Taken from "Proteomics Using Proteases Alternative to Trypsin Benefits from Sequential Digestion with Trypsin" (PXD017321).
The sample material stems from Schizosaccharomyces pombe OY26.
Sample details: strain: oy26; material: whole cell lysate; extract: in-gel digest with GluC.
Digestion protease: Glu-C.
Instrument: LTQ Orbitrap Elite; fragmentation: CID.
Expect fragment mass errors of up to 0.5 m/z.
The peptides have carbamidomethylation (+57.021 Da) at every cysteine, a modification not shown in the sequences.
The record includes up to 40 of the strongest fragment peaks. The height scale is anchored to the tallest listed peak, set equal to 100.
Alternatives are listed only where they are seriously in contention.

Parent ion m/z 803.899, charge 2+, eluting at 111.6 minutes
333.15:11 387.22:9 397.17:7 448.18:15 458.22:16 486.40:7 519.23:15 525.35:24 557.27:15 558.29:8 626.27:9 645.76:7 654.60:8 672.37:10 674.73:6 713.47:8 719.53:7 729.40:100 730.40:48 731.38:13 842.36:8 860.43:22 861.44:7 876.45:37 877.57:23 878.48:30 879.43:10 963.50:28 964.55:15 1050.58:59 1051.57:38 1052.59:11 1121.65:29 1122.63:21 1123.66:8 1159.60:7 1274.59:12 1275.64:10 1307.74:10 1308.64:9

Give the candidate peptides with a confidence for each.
{"VAEWASSFPLADKW": "99%"}

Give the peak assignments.
y2 (333.15); y3 (448.18); a4 (458.22); b4 (486.40); y4 (519.23); b5 (557.27); b6-H2O (626.27); y11++ (654.60); b7-H2O (713.47); y6 (729.40); y6 13C (730.40); b7 (731.38); b8-H2O (860.43); b8-H2O 13C (861.44); y7 (876.45); y7 13C (877.57); b8 (878.48); b8 13C (879.43); y8 (963.50); y8 13C (964.55); y9 (1050.58); y9 13C (1051.57); y10 (1121.65); y10 13C (1122.63); b11 (1159.60); b12 (1274.59); b12 13C (1275.64); y11 (1307.74); y11 13C (1308.64)

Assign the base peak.
At m/z 729.40: y6, corresponding to the last 6 residues (PLADKW), charge 1+.